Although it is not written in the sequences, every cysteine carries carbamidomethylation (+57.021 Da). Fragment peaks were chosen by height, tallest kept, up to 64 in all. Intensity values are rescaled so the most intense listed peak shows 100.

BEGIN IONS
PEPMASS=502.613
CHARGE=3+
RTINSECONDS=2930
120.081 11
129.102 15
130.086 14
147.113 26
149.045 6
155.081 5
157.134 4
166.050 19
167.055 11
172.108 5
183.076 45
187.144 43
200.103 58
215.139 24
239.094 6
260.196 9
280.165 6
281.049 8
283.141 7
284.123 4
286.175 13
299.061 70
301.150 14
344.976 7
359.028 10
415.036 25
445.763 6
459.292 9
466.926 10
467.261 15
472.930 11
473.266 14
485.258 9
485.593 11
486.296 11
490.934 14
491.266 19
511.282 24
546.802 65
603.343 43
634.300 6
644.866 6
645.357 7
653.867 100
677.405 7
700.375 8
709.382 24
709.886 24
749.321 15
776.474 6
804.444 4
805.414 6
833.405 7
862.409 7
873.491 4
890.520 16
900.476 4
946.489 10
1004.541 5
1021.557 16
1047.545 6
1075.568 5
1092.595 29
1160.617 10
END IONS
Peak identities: 653.867: y(11)++; 546.802: y(9)++; 200.103: b(2)+; 183.076: b(2)-NH3+; 187.144: internal TL-CO; 603.343: y(10)++; 1092.595: y(9)+; 147.113: y(1)+; 511.282: y(8)++; 709.886: y(12)-NH3++ iso1; 709.382: y(12)-NH3++; 215.139: internal TL; 1021.557: y(8)+; 890.520: y(7)+; 467.261: b(5)-H2O+; 129.102: y(1)-H2O+; 130.086: y(1)-NH3+; 301.150: b(3)+; 286.175: internal TLA; 120.081: F immonium; 260.196: y(2)+; 283.141: b(3)-H2O+; 677.405: y(5)+; 645.357: y(11)-NH3++; 644.866: y(11)-H2O++; 776.474: y(6)+; 445.763: y(7)++; 1075.568: y(9)-NH3+; 172.108: a(2)+; 1004.541: y(8)-NH3+; 284.123: b(3)-NH3+; 873.491: y(7)-NH3+
Match: AQTLAMNVRNFLK
Certainty: 99%
Modifications: none | Chemical formula: C66H112N20O18S | Source protein: MHC class I polypeptide-related sequence A (MICA, Q29983) | Location: 158-170 | Residues whose order the peaks leave open: A1-Q2, R9-F11

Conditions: In terms of species, the sample is from Homo sapiens. The proteins were cleaved with trypsin. Fragmentation method: HCD.